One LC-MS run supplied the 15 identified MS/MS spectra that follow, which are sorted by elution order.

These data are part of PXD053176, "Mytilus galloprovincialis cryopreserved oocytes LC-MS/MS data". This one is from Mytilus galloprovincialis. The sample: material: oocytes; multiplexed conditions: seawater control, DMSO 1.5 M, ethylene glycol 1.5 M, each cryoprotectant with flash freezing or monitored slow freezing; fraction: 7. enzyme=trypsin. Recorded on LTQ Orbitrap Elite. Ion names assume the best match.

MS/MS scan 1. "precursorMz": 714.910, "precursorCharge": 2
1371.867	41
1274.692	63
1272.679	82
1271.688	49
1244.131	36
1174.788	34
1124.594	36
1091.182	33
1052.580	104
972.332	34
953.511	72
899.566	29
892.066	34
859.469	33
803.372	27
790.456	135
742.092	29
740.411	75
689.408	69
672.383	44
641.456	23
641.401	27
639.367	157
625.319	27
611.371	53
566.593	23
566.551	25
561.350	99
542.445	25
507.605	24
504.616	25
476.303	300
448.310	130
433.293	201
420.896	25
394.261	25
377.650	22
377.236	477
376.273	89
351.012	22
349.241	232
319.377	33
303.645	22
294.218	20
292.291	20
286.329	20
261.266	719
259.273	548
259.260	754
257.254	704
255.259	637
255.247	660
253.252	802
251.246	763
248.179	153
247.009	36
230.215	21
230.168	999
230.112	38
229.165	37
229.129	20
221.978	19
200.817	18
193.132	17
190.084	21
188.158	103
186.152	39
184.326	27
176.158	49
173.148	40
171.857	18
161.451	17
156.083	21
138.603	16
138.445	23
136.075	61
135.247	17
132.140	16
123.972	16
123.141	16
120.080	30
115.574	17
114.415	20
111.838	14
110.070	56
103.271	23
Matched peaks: 120.080: immonium F, 136.075: immonium Y, 230.168: intact tag, 349.241: a1, 376.273: y1, 377.236: b1, 433.293: y2, 448.310: a2, 476.303: b2, 561.350: y3, 611.371: a3, 639.367: b3, 672.383: y4-NH3, 689.408: y4, 740.411: b4, 790.456: y5, 953.511: y6, 1052.580: y7
Candidate: (tmt)-FVYTQQGK(tmt) - very strong

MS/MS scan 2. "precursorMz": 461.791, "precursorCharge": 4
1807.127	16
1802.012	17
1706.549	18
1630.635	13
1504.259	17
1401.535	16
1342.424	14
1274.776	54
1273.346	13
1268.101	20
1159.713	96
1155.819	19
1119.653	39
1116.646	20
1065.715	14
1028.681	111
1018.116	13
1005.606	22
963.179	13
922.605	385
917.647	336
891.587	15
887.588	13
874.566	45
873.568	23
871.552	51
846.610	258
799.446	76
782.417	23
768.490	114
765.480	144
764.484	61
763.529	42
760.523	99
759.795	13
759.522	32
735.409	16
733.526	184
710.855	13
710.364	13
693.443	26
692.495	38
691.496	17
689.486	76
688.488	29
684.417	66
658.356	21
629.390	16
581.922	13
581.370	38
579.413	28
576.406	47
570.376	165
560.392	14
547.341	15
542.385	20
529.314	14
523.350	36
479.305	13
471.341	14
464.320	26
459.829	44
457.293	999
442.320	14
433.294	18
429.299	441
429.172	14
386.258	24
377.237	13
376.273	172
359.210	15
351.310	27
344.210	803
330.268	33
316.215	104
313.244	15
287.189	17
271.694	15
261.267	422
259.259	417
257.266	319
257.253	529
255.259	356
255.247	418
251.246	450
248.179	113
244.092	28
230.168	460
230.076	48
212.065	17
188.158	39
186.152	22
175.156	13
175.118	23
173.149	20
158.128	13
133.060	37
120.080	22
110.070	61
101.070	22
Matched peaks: 101.070: immonium Q, 230.168: intact tag, 316.215: a1, 344.210: b1, 376.273: y1, 429.172: int. NDQA, 429.299: a2, 457.293: b2, 542.385: a3, 570.376: b3, 684.417: b4, 733.526: y2, 782.417: b5-NH3, 799.446: b5, 846.610: y3, 917.647: y4, 1028.681: y5-NH3, 1274.776: y7
Candidate: (tmt)-NIINDQALK(tmt)K(tmt) - very strong

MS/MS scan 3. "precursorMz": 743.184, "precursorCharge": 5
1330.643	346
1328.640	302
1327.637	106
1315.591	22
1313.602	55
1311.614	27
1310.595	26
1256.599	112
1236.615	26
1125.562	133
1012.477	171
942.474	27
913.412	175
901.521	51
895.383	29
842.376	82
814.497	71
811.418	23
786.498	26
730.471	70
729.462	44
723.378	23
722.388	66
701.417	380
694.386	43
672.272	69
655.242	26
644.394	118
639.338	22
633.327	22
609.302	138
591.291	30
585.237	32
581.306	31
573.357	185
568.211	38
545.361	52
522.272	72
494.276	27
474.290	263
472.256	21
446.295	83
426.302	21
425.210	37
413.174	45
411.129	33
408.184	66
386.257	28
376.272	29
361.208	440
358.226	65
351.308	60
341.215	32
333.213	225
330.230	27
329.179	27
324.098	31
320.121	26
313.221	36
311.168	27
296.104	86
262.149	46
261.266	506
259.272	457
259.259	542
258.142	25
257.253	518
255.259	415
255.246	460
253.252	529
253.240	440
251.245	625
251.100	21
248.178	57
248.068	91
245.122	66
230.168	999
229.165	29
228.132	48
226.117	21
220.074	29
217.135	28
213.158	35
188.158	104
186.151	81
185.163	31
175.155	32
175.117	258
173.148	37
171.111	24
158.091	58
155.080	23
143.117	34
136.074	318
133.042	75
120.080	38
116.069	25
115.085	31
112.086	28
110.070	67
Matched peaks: 110.070: immonium H, 112.086: immonium R-NH3, 120.080: immonium F, 133.042: immonium C(cam), 136.074: immonium Y, 158.091: y1-NH3, 175.117: y1, 230.168: intact tag, 494.276: a2, 522.272: b2, 581.306: a3, 591.291: b3-H2O, 609.302: b3, 633.327: y9-NH3^2, 722.388: b4, 730.471: y4, 942.474: b6
Candidate: (tmt)-YESLYGPQFK(tmt)PC(cam)QM(ox)LLDHANDPTK(tmt)R - strong

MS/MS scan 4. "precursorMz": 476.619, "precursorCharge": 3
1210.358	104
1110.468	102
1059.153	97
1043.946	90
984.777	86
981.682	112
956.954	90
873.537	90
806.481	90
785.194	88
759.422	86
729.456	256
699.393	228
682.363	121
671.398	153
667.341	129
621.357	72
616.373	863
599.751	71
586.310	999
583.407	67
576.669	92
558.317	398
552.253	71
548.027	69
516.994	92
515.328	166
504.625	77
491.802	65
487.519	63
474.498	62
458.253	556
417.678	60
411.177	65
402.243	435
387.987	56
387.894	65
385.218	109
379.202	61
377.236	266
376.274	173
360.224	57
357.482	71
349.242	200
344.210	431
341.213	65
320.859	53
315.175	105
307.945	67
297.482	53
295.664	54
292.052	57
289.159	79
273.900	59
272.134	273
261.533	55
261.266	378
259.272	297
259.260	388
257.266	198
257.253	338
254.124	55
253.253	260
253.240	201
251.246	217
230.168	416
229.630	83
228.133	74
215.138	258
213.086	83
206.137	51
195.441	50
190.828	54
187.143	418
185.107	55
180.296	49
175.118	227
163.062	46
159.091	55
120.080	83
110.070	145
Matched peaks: 175.118: y1, 230.168: intact tag, 272.134: y2-NH3, 289.159: y2, 341.213: int. ILN, 344.210: b1, 385.218: y3-NH3, 402.243: y3, 458.253: b2, 515.328: y4, 558.317: a3, 586.310: b3, 616.373: y5, 671.398: a4, 682.363: b4-NH3, 699.393: b4, 729.456: y6
Candidate: (tmt)-NNQLITILNR - very strong

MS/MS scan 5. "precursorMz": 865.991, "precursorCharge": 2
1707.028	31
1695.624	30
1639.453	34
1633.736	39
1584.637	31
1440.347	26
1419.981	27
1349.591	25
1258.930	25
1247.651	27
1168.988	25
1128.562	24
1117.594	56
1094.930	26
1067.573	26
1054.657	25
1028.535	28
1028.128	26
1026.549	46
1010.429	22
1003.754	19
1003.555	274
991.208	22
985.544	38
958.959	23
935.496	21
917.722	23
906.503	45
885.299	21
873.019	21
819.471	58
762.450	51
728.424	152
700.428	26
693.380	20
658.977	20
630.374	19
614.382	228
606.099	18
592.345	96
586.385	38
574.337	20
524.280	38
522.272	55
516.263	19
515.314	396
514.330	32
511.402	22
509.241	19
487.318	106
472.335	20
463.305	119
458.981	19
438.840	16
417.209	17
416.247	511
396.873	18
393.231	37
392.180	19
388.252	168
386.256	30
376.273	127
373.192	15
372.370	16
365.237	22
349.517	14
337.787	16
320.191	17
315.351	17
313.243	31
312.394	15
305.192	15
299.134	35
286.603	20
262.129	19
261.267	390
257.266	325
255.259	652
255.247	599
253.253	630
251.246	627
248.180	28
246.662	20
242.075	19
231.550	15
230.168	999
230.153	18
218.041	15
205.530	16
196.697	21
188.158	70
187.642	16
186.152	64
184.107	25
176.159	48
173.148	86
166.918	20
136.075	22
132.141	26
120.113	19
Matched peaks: 230.168: intact tag, 299.134: int. NPS, 376.273: y1, 388.252: a1, 416.247: b1, 463.305: y2, 487.318: a2, 515.314: b2, 574.337: y3-H2O, 586.385: a3, 592.345: y3, 614.382: b3, 700.428: a4, 728.424: b4, 762.450: y5, 819.471: y6, 906.503: y7, 985.544: y8-H2O, 1003.555: y8, 1026.549: b8, 1117.594: y9
Candidate: (tmt)-WVVNPSGGLESK(tmt) - very strong

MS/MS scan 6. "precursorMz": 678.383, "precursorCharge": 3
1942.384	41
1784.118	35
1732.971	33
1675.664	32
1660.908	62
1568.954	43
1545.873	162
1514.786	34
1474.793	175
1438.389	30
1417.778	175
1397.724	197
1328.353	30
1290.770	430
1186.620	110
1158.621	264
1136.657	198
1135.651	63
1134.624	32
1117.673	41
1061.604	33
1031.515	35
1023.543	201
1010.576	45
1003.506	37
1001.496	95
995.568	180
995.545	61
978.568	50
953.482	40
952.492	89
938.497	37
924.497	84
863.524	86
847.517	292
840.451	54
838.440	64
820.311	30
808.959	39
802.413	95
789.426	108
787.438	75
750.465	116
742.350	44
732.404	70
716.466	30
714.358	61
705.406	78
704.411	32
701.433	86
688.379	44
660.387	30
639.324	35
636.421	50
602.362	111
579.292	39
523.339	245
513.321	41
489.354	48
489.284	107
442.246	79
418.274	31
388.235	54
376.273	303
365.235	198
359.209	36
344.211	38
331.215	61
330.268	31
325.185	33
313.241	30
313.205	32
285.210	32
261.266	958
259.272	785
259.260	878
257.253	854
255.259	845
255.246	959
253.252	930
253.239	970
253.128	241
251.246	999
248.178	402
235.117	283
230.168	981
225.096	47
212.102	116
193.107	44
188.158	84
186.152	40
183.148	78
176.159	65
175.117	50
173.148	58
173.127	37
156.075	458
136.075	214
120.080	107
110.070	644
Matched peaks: 120.080: immonium F, 136.075: immonium Y, 230.168: intact tag, 331.215: a1, 359.209: b1, 376.273: y1, 523.339: y2, 636.421: y3, 716.466: b2, 750.465: y4, 847.517: y5, 863.524: b3, 1010.576: y6, 1158.621: a5, 1186.620: b5, 1397.724: b7
Candidate: (tmt)-EK(tmt)FC(cam)YPNIFK(tmt) - strong

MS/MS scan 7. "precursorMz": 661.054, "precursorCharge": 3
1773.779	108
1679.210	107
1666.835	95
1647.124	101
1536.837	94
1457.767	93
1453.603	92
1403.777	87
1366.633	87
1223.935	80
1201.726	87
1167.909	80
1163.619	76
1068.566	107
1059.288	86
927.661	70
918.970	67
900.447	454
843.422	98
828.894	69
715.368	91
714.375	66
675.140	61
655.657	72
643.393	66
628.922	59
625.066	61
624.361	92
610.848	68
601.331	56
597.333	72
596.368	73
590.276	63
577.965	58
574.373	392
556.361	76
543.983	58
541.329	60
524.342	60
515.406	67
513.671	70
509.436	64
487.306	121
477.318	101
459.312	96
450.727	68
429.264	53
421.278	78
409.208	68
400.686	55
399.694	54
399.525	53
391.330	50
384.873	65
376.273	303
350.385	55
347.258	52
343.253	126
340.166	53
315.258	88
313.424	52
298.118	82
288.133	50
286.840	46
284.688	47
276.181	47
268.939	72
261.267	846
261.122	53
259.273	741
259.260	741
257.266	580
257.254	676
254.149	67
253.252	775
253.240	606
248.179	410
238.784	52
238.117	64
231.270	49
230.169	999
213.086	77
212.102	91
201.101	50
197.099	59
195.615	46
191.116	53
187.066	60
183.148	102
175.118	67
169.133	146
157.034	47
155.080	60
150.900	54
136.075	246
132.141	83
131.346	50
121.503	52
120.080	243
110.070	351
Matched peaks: 230.169: intact tag, 376.273: y1, 459.312: y2-H2O, 477.318: y2, 556.361: y3-H2O, 574.373: y3, 601.331: b3, 715.368: b4, 843.422: b5, 900.447: b6
Candidate: (tmt)-AWNNQGPVVIVPTK(tmt) - strong

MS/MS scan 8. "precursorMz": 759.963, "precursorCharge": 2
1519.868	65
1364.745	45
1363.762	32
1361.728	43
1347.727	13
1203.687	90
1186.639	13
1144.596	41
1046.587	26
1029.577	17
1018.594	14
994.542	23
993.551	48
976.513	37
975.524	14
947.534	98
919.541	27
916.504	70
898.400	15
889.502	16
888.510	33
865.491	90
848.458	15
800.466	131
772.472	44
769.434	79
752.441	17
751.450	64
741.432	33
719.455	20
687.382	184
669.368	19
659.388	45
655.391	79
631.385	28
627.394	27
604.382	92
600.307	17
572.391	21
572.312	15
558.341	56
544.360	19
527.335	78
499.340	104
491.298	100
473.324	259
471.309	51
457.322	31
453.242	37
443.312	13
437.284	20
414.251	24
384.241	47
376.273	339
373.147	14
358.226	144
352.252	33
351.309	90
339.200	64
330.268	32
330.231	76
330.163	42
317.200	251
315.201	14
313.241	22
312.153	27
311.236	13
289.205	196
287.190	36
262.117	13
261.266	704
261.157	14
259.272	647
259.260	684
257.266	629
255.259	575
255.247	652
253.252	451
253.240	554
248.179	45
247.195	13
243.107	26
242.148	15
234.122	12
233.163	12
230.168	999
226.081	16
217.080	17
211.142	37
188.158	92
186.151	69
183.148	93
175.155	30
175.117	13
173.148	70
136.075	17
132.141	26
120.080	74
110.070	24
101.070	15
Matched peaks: 101.070: immonium Q, 120.080: immonium F, 230.168: intact tag, 330.231: a1, 358.226: b1, 376.273: y1, 443.312: a2, 471.309: b2, 473.324: y2, 558.341: b3, 572.391: y3, 659.388: a4, 669.368: b4-H2O, 687.382: b4, 719.455: y4, 751.450: parent-NH3^2, 772.472: a5, 800.466: b5, 919.541: a6, 947.534: b6, 1029.577: b7-NH3
Candidate: (tmt)-QLSEIFVPK(tmt) - strong
Looks chimeric with: (tmt)-SPIQNFLDK(tmt), charge 2, m/z 760.44; its peaks: 414.251: b2, 491.298: y2, 527.335: b3, 604.382: y3, 655.391: b4, 769.434: b5, 865.491: y5, 916.504: b6, 993.551: y6, 1203.687: y8

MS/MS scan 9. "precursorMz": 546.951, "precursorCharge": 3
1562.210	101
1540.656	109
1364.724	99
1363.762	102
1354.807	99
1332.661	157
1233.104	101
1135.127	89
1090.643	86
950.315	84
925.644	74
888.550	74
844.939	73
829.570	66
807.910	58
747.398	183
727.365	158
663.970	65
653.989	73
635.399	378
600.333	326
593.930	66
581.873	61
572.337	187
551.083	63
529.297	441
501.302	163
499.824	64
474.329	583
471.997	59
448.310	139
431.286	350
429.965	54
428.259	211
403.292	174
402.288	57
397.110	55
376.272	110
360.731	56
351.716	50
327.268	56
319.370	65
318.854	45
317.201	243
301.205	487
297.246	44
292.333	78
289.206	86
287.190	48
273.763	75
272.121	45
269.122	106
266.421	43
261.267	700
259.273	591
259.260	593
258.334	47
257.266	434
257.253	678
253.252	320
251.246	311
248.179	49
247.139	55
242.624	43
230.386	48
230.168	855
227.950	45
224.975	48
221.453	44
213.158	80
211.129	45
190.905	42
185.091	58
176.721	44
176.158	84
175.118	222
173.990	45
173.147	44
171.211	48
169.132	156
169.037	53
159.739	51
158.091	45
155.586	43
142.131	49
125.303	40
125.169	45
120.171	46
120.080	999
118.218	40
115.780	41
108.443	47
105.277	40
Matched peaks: 120.080: immonium F, 158.091: y1-NH3, 175.118: y1, 230.168: intact tag, 301.205: b1, 428.259: y4, 501.302: a3, 529.297: b3, 572.337: a4, 600.333: b4, 727.365: y7-H2O, 747.398: b5
Candidate: (tmt)-APMAFFDTTPVGR - strong

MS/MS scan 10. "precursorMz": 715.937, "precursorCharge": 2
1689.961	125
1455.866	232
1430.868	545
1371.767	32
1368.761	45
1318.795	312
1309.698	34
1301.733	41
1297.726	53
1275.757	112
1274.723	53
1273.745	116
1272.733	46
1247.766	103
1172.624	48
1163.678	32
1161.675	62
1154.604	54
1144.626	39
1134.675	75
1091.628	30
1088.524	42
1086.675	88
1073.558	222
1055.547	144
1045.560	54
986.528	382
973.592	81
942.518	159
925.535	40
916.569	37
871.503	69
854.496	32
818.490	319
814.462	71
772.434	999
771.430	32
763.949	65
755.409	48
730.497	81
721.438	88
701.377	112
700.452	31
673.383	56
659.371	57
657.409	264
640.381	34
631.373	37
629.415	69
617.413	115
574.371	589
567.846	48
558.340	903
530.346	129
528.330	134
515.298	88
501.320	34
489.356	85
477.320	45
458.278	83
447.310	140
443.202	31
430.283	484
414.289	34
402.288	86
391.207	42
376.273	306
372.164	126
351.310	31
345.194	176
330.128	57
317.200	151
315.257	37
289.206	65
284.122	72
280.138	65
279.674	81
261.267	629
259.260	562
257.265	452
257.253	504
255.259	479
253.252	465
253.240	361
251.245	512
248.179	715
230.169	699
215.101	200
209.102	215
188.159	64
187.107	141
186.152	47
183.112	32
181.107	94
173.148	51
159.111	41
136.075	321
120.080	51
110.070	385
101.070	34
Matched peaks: 101.070: immonium Q, 230.169: intact tag, 317.200: a1, 345.194: b1, 376.273: y1, 430.283: a2, 458.278: b2, 489.356: y2, 515.298: b3, 617.413: y3, 673.383: a4, 701.377: b4, 730.497: y4, 814.462: b5, 916.569: y5, 942.518: b6, 973.592: y6, 1086.675: y7, 1430.868: parent
Candidate: (tmt)-DIGWLQIK(tmt) - strong

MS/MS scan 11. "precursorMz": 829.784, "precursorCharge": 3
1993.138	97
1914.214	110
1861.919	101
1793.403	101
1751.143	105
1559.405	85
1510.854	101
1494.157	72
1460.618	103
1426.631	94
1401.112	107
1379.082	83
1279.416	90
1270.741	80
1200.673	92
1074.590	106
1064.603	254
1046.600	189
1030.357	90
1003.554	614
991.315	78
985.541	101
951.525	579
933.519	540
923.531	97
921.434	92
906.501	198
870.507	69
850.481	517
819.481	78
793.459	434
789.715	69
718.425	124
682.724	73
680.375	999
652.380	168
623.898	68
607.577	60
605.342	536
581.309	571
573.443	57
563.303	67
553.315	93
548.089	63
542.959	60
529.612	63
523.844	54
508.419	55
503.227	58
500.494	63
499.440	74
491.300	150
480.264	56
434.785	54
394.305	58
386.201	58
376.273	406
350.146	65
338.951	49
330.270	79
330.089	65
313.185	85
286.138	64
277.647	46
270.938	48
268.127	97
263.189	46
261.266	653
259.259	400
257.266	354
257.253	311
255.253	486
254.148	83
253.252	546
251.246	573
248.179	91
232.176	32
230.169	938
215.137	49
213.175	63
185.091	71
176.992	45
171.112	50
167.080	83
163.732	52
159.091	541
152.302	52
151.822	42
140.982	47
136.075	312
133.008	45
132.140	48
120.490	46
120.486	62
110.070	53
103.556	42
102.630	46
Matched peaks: 136.075: immonium Y, 159.091: immonium W, 167.080: int. PS-H2O, 171.112: int. IG, 185.091: int. PS, 215.137: int. TL, 230.169: intact tag, 268.127: int. PST-H2O, 286.138: int. PST, 350.146: int. YW, 376.273: y1, 480.264: b2, 491.300: y2, 553.315: a3, 563.303: b3-H2O, 581.309: b3, 605.342: y3, 652.380: a4, 680.375: b4, 718.425: y4, 793.459: b5, 850.481: b6, 906.501: y6, 923.531: a7, 933.519: b7-H2O, 951.525: b7, 985.541: y7-H2O, 1003.554: y7, 1046.600: b8-H2O, 1064.603: b8, 1074.590: y8
Candidate: (tmt)-SYTVIGTLYWAPSTLNDK(tmt) - very strong

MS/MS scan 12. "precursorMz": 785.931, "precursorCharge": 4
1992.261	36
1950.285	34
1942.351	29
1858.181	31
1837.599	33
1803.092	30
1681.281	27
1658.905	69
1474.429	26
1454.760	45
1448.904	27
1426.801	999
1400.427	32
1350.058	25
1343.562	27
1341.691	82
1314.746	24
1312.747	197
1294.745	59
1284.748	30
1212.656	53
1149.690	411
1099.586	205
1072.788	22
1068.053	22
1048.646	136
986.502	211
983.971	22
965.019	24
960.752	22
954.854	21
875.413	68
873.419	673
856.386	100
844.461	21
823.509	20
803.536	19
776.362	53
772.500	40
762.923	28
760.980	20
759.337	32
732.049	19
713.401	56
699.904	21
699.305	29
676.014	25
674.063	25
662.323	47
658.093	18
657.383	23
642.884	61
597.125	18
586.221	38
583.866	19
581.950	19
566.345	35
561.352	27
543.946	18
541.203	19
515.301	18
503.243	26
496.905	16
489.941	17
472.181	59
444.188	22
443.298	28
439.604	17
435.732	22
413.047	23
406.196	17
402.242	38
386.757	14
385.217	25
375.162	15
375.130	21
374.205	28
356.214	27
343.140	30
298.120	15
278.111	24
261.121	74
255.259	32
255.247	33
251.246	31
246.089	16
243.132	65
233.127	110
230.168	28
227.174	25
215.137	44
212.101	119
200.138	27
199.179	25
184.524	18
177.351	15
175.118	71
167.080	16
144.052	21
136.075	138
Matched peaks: 136.075: immonium Y, 175.118: y1, 199.179: int. II-CO, 212.101: int. NP, 215.137: int. IE-CO, 227.174: int. II, 230.168: intact tag, 233.127: int. PY-CO, 243.132: int. IE, 246.089: int. NM, 261.121: int. PY, 278.111: int. YN, 343.140: int. PNM, 356.214: int. IEI, 374.205: int. PYI, 375.130: int. NME, 375.162: int. YNP, 385.217: y3-NH3, 386.757: b3^2, 402.242: y3, 406.196: int. YIE, 443.298: b4^2, 472.181: int. PNME, 503.243: int. PYIE, 566.345: b6-H2O^2, 586.221: int. PNMEN, 662.323: y5, 699.305: int. PNMENI, 759.337: y6-NH3, 772.500: b3, 776.362: y6, 856.386: y7-NH3, 873.419: y7, 965.019: b12^2, 986.502: y8, 1048.646: b5, 1099.586: y9, 1149.690: b6, 1212.656: y10, 1294.745: b7-H2O, 1312.747: b7, 1341.691: y11, 1426.801: b8
Candidate: (tmt)-K(tmt)GQLYTYNPYIEIIIPNMENIR - very strong

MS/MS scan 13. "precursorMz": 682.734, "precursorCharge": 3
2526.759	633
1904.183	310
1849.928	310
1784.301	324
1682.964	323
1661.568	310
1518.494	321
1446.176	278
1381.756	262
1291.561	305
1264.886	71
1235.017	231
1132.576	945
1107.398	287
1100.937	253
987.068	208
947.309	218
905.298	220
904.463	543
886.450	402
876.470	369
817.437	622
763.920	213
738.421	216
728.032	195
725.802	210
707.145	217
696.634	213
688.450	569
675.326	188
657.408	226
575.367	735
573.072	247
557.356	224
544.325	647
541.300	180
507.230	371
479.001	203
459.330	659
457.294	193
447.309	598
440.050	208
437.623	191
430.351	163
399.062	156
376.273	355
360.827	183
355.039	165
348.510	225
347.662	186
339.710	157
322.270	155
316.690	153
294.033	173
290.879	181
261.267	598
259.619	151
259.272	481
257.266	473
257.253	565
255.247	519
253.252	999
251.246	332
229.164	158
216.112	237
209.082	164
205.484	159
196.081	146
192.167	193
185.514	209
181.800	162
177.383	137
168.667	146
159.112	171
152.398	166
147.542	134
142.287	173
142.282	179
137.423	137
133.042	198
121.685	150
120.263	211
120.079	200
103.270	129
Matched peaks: 133.042: immonium C(cam), 376.273: y1, 447.309: y2, 457.294: b2, 544.325: b3, 557.356: y3-H2O, 575.367: y3, 657.408: b4, 688.450: y4, 817.437: b5, 876.470: a6, 886.450: b6-H2O, 904.463: b6, 1132.576: b8
Candidate: (tmt)-LNSLC(cam)SVEILLQAK(tmt) - very strong

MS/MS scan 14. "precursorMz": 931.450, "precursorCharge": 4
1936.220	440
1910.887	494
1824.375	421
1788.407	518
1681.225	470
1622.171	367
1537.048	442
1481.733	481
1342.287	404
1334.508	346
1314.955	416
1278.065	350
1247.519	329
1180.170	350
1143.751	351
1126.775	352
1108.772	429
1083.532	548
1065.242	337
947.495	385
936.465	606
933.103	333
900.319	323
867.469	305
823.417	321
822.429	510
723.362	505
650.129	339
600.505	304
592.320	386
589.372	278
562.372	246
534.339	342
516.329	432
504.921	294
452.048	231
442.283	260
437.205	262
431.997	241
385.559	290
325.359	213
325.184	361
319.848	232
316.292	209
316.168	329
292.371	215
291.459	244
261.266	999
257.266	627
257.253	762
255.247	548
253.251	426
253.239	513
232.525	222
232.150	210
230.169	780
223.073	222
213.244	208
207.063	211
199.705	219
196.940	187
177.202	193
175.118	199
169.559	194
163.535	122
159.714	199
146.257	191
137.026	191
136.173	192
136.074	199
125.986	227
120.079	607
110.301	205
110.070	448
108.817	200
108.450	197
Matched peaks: 120.079: immonium F, 136.074: immonium Y, 230.169: intact tag, 516.329: y3-H2O, 534.339: y3, 592.320: b3, 723.362: b4, 822.429: b5, 823.417: y5, 936.465: b6, 1083.532: b7
Candidate: (tmt)-FNTMVNFPATC(cam)SIQMPINYDLNVEC(cam)TGK(tmt) - strong

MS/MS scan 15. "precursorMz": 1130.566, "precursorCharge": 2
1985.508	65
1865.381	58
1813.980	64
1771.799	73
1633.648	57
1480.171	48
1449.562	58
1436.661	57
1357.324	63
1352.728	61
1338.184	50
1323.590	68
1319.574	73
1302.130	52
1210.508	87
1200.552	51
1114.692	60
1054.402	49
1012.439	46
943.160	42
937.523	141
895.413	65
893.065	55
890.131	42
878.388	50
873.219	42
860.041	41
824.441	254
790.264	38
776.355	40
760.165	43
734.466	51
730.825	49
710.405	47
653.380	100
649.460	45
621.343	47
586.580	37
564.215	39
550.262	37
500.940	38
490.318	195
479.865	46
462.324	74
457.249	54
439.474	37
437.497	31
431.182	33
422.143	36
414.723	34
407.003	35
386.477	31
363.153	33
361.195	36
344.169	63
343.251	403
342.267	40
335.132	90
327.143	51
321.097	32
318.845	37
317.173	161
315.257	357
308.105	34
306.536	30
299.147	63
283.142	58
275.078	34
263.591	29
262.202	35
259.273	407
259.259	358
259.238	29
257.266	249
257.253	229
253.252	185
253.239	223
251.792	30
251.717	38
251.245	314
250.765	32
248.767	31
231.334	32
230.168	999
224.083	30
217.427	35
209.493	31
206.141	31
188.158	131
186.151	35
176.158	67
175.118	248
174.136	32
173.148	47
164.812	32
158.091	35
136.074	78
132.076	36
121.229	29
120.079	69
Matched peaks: 120.079: immonium F, 136.074: immonium Y, 158.091: y1-NH3, 175.118: y1, 230.168: intact tag, 315.257: a1, 335.132: int. YGN, 343.251: b1, 344.169: y2-NH3, 361.195: y2, 422.143: int. NC(cam)F, 457.249: y3-NH3, 462.324: a2, 490.318: b2, 621.343: y4, 653.380: b3, 710.405: b4, 824.441: b5, 878.388: y6-NH3, 895.413: y6, 937.523: b6, 1210.508: y9, 1323.590: y10
Candidate: (tmt)-IFYGNLLGEENC(cam)FLWR - very strong